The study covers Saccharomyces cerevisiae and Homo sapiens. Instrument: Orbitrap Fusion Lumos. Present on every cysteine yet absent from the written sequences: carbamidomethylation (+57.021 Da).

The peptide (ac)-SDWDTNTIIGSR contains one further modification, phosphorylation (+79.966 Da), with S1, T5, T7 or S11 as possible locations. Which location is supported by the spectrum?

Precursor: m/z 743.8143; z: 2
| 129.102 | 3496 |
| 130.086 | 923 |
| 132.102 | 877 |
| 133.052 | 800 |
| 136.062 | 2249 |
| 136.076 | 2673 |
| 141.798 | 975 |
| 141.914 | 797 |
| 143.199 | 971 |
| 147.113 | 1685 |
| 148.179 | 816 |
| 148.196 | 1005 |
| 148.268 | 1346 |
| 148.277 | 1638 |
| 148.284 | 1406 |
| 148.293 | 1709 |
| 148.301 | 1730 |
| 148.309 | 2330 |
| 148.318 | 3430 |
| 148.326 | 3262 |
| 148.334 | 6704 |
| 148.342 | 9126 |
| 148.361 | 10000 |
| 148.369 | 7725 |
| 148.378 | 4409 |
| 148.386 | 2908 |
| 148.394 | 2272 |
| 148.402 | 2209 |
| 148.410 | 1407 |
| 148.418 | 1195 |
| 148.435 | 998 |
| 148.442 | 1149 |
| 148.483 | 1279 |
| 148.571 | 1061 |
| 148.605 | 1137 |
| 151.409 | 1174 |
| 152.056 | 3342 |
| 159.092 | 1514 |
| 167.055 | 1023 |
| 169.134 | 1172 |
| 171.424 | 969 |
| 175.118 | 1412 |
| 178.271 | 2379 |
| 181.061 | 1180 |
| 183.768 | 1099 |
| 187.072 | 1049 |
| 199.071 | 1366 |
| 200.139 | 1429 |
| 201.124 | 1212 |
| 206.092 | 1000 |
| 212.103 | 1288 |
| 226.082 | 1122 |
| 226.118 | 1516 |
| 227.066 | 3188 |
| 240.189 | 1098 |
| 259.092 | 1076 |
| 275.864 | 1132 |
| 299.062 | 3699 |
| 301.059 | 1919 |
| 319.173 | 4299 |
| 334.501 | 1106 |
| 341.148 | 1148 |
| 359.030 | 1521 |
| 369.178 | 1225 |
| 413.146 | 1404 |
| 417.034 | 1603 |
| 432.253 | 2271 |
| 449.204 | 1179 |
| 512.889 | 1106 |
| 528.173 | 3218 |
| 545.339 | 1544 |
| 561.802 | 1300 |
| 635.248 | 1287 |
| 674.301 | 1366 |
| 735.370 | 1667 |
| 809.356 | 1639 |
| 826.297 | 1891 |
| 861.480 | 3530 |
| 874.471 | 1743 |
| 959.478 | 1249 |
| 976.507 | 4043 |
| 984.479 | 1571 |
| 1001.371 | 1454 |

It is S1, and not T5, that fits y8+ at 861.480 and y9+ at 976.507. There is a fit between y8+ at 861.480 and y9+ at 976.507 and S1, and none between y8+ at 861.480 and y9+ at 976.507 and T7. With the modification on S1 there is a fit to y3+ at 319.173, y8+ at 861.480 and y9+ at 976.507; with it on S11 there is not. Modified at S1: (ac)-S(ph)DWDTNTIIGSR.

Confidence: confident
Interpreted peaks: 175.118 y1+, 319.173 y3+, 432.253 y4+, 545.339 y5+, 861.480 y8+, 976.507 y9+, 959.478 y9-NH3+, 227.066 b2-H3PO4+, 413.146 b3-H3PO4+, 528.173 b4-H3PO4+, 159.092 immonium W